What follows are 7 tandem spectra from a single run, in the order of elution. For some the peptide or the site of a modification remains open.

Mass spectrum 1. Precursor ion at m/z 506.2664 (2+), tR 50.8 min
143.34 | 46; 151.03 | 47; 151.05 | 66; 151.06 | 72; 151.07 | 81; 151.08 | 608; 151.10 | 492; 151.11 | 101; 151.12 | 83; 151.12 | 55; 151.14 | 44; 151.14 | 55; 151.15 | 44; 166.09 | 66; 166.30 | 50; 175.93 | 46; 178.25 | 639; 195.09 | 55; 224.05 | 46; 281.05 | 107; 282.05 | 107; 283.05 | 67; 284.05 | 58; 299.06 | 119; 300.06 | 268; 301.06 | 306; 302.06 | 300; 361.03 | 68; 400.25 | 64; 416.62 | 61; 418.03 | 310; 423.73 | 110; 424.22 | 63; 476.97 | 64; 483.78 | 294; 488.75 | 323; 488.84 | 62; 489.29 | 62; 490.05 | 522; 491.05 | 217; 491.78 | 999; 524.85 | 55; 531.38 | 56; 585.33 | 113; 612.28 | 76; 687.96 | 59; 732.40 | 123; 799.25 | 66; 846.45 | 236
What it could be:
1. GTIKGQFNF - 0.90
Elemental formula: C47H70N12O13; Calculated mass: 1010.5185 Da; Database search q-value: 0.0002; Organism: Homo sapiens
Peaks accounted for: y1 at 166.09, y5 at 612.28, b4 at 400.25, b6 at 585.33, b7 at 732.40, b8 at 846.45, b8^2 at 423.73

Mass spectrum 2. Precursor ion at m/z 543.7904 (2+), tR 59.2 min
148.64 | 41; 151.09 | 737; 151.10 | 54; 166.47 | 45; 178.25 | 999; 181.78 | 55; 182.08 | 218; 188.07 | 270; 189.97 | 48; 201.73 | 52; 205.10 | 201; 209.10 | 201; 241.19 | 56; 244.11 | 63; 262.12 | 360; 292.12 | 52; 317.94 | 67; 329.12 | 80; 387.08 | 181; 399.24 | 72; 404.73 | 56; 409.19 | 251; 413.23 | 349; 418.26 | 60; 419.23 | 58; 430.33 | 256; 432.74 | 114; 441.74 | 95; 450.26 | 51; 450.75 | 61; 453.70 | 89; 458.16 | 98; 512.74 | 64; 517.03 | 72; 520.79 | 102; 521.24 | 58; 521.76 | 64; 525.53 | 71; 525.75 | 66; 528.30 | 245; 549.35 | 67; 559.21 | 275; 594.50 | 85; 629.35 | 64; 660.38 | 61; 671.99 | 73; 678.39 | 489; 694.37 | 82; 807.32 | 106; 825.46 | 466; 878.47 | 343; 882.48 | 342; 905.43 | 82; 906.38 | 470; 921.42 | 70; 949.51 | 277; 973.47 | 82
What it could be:
1. HAKVLEFGW - 0.99
Elemental formula: C53H75N13O12; Calculated mass: 1085.5658 Da; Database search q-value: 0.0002; Organism: Homo sapiens
Peaks accounted for: y1 at 205.10, y2 at 262.12, y3 at 409.19, y7 at 878.47, y8 at 949.51, b2 at 209.10, b5 at 549.35, b6 at 678.39, b7 at 825.46, b7^2 at 413.23, b8 at 882.48, b8^2 at 441.74, y2-H2O at 244.11, b4-H2O at 418.26, b4-NH3 at 419.23, b6-H2O at 660.38, b8-H2O^2 at 432.74

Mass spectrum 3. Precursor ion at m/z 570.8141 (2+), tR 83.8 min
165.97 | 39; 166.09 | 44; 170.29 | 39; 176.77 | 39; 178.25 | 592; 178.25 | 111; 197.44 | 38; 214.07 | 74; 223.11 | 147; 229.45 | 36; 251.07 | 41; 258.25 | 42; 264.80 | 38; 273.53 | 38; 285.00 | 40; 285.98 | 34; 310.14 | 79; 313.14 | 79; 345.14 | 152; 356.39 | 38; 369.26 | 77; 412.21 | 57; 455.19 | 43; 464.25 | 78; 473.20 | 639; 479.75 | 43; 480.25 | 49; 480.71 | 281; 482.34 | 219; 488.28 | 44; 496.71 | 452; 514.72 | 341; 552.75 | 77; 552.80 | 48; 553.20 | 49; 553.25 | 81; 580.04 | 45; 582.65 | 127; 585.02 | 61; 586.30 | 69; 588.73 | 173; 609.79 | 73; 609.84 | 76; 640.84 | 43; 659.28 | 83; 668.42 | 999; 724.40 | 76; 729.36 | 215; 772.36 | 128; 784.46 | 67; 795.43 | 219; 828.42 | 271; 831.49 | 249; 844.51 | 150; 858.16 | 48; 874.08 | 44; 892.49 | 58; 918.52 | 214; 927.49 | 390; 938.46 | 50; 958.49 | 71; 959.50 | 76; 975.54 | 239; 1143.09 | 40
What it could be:
1. VLRWYLSGF - 0.35
2. VLRWLYSGF - 0.30
The peaks leave doubt about the order of one residue pair.
Peaks accounted for under the best match: y1 at 166.09, y2 at 223.11, y3 at 310.14, y6 at 772.36, b3 at 369.26, b6 at 831.49, b7 at 918.52, b8 at 975.54, b8^2 at 488.28

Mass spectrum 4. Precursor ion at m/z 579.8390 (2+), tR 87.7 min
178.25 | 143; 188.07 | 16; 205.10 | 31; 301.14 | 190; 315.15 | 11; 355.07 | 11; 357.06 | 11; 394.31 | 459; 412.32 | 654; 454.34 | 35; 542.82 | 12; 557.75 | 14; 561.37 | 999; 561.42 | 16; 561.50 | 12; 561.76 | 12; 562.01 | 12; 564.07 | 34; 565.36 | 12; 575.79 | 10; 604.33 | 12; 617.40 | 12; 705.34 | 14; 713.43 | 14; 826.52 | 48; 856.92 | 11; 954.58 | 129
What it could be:
1. KVLLQMLQW - 0.90
Elemental formula: C55H91N13O12S; Calculated mass: 1157.6631 Da; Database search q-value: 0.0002; Organism: Homo sapiens
Peaks accounted for: y1 at 205.10, y5 at 705.34, b4 at 454.34, b6 at 713.43, b7 at 826.52, b8 at 954.58, y2-H2O at 315.15, b5-NH3 at 565.36

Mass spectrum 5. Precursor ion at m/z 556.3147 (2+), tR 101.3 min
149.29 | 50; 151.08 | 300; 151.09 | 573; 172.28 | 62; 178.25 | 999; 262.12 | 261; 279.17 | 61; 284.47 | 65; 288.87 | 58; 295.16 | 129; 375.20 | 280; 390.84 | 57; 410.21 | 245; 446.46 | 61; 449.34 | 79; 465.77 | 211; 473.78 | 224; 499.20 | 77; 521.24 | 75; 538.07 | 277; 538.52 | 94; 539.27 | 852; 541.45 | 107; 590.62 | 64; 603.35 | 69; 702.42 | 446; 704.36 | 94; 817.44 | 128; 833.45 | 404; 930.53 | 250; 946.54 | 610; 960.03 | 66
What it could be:
1. KVFDLVMLF - 0.95
Elemental formula: C55H86N10O12S; Calculated mass: 1110.6147 Da; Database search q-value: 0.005; Organism: Homo sapiens
Peaks accounted for: y2 at 279.17, y3 at 410.21, b5 at 603.35, b6 at 702.42, b7 at 833.45, b8 at 946.54, b8^2 at 473.78

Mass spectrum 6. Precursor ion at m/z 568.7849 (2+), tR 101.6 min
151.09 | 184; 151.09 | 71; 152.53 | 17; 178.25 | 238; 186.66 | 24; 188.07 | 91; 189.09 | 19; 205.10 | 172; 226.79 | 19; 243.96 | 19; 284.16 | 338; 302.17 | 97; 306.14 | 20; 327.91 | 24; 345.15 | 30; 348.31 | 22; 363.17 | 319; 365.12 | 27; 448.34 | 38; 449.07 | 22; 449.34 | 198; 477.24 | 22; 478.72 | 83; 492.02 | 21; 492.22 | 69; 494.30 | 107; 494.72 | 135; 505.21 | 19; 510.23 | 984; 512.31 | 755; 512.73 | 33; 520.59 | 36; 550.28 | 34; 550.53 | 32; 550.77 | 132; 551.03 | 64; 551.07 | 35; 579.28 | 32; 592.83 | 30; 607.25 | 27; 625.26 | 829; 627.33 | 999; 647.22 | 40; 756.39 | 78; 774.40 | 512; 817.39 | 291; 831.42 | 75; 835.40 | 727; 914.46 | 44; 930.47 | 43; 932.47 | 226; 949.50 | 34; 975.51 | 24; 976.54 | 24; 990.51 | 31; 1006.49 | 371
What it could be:
1. TSLPLDFGTW - 0.99
Elemental formula: C54H77N11O16; Calculated mass: 1135.5550 Da; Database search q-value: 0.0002; Organism: Homo sapiens
Peaks accounted for: y1 at 205.10, y2 at 306.14, y3 at 363.17, y4 at 510.23, y5 at 625.26, y7 at 835.40, b2 at 189.09, b3 at 302.17, b5 at 512.31, b6 at 627.33, b7 at 774.40, b8 at 831.42, b9 at 932.47, y3-H2O at 345.15, y4-H2O at 492.22, y5-H2O at 607.25, y7-H2O at 817.39, y8-H2O at 930.47, b3-H2O at 284.16, b5-H2O at 494.30, b7-H2O at 756.39, b9-H2O at 914.46

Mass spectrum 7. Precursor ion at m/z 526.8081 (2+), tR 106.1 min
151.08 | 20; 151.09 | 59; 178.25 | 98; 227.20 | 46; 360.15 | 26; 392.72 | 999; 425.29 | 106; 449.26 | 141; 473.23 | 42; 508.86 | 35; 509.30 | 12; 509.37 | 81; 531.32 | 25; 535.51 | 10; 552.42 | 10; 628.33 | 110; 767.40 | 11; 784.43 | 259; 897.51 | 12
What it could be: not identified

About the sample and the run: In terms of species, the sample is from Homo sapiens. Conditions of this sample: material: CD34-enriched hematopoietic progenitor cells from mobilized blood; clinical group: benign (no hematological malignancy); extract: HLA class I peptides (W6/32 immunoaffinity); method: nano-LC-MS/MS, Orbitrap Fusion Lumos, CID, positive. These are peptides measured without any protease digest. Fragmentation: CID.